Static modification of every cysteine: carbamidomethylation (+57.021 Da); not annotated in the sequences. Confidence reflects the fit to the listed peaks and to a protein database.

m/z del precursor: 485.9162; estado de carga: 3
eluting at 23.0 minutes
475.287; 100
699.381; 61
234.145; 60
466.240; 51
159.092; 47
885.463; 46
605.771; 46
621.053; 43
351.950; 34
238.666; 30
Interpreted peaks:
- y2, 234.145
- y5, 475.287
- y7, 699.381
- y8, 885.463
- imm(W), 159.092
Top hit: GKGEQAWSHAGISK, probability 0.90
Chemical formula: C63H98N20O20; Error: +0.1 ppm; Explained intensity: 61%; Cleavages seen: 4 of 13; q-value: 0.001

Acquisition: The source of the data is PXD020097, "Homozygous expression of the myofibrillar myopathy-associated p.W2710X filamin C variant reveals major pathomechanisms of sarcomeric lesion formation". Origin (species): Mus musculus. Conditions of this sample: material: soleus muscle fiber sarcoplasm, laser-microdissected; extract: tryptic digest. The digest was prepared with trypsin. The measurements were made on Q Exactive.